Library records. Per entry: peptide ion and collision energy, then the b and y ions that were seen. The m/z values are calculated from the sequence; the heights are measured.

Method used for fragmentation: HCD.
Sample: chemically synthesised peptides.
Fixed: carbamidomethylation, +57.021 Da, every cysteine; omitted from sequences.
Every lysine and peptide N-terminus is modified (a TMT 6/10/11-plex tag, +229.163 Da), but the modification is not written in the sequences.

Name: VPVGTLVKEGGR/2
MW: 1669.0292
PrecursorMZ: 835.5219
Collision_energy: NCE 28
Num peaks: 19
175.119 50 y(1)
289.162 70 y(3)
329.239 659 b(1)
418.204 20 y(4)
426.291 20 b(2)
525.360 30 b(3)
573.346 10 y(9)^2+
671.406 330 y(11)^2+
683.429 10 b(5)
775.462 20 y(5)
796.513 20 b(6)
874.531 20 y(6)
895.581 10 b(7)
987.615 20 y(7)
1088.662 20 y(8)
1145.684 70 y(9)
1244.752 40 y(10)
1341.805 999 y(11)
1381.882 20 b(9)

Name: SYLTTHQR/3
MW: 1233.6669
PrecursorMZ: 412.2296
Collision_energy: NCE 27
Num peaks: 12
175.119 360 y(1)
220.622 430 y(3)^2+
271.146 240 y(4)^2+
303.178 310 y(2)
321.670 190 y(5)^2+
440.236 539 y(3)
480.266 999 b(2)
541.284 569 y(4)
593.350 629 b(3)
642.332 430 y(5)
694.397 190 b(4)
795.445 80 b(5)

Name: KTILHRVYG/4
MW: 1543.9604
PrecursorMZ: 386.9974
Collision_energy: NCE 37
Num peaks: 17
239.103 80 y(2)
294.218 290 b(1)^2+
316.169 100 y(5)^2+
344.742 999 b(2)^2+
351.239 30 b(5)^3+
401.284 709 b(3)^2+
403.273 240 b(6)^3+
436.296 30 b(7)^3+
457.826 310 b(4)^2+
494.272 210 y(4)
526.355 110 b(5)^2+
587.428 20 b(1)
631.331 280 y(5)
688.476 20 b(2)
744.415 70 y(6)
801.560 10 b(3)
914.644 20 b(4)

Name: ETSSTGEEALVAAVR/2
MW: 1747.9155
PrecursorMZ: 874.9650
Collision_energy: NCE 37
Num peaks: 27
175.119 999 y(1)
274.187 110 y(2)
345.224 150 y(3)
359.213 909 b(1)
416.262 230 y(4)
460.260 370 b(2)
515.330 140 y(5)
547.292 290 b(3)
628.414 120 y(6)
634.325 290 b(4)
699.451 519 y(7)
735.372 340 b(5)
792.394 230 b(6)
828.494 360 y(8)
921.436 470 b(7)
957.536 80 y(9)
1014.558 350 y(10)
1050.479 490 b(8)
1115.605 250 y(11)
1121.516 849 b(9)
1202.638 260 y(12)
1234.600 440 b(10)
1289.670 420 y(13)
1333.668 220 b(11)
1390.717 649 y(14)
1404.706 140 b(12)
1475.743 110 b(13)

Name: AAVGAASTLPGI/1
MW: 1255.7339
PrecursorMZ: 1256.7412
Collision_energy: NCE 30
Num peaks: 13
286.176 170 y(3)
301.207 150 b(1)
372.244 310 b(2)
399.260 30 y(4)
471.313 440 b(3)
528.334 250 b(4)
599.371 529 b(5)
670.409 649 b(6)
757.441 569 b(7)
858.488 999 b(8)
971.572 899 b(9)
1068.625 20 b(10)
1125.646 40 b(11)

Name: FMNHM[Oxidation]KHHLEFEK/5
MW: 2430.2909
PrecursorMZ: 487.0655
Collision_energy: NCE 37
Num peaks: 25
326.697 10 y(3)^2+
376.276 999 y(1)
377.239 190 b(1)
380.194 180 b(4)^2+
390.215 40 y(7)^3+
391.218 10 y(4)^2+
421.896 30 b(6)^3+
453.712 40 b(5)^2+
467.583 150 b(7)^3+
505.318 669 y(2)
508.279 190 b(2)
513.269 180 b(8)^3+
516.290 40 y(6)^2+
550.964 50 b(9)^3+
558.313 20 y(9)^3+
584.819 20 y(7)^2+
593.978 80 b(10)^3+
622.322 370 b(3)
632.341 70 b(6)^2+
652.387 460 y(3)
700.870 110 b(7)^2+
759.381 60 b(4)
781.429 210 y(4)
894.513 60 y(5)
1031.572 10 y(6)

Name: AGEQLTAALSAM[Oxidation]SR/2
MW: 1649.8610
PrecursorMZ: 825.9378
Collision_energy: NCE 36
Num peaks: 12
175.119 749 y(1)
262.151 416 y(2)
301.207 833 b(1)
358.229 333 b(2)
487.271 999 b(3)
615.330 916 b(4)
728.414 583 b(5)
829.462 416 b(6)
900.499 500 b(7)
971.536 666 b(8)
1084.620 250 b(9)
1171.652 166 b(10)

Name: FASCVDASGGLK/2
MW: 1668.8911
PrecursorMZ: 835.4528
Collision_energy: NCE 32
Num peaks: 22
376.276 559 y(1)
377.239 559 b(1)
448.276 460 b(2)
489.360 110 y(2)
535.308 250 b(3)
546.381 180 y(3)
603.403 330 y(4)
690.435 360 y(5)
695.338 310 b(4)
761.472 999 y(6)
794.407 230 b(5)
876.499 450 y(7)
909.434 989 b(6)
975.567 200 y(8)
980.471 220 b(7)
1067.503 170 b(8)
1124.524 110 b(9)
1135.598 190 y(9)
1181.546 170 b(10)
1222.630 360 y(10)
1293.667 420 y(11)
1294.630 340 b(11)

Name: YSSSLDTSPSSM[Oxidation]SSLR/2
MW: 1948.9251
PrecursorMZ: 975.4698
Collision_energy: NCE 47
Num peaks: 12
175.119 999 y(1)
288.203 260 y(2)
375.235 500 y(3)
393.234 679 b(1)
462.267 340 y(4)
480.266 380 b(2)
567.298 330 b(3)
654.330 480 b(4)
767.414 130 b(5)
882.441 539 b(6)
983.488 130 b(7)
1070.520 50 b(8)

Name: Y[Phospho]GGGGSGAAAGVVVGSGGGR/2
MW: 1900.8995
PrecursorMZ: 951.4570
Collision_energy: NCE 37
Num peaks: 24
175.119 539 y(1)
289.162 190 y(3)
346.183 200 y(4)
433.215 300 y(5)
473.200 999 b(1)
490.237 889 y(6)
587.243 200 b(3)
589.305 709 y(7)
644.264 380 b(4)
688.374 519 y(8)
701.286 240 b(5)
844.464 579 y(10)
915.501 500 y(11)
916.376 350 b(8)
986.538 549 y(12)
987.413 430 b(9)
1058.451 340 b(10)
1114.596 260 y(14)
1115.472 280 b(11)
1214.540 490 b(12)
1258.650 350 y(16)
1313.609 300 b(13)
1412.677 310 b(14)
1429.714 709 y(19)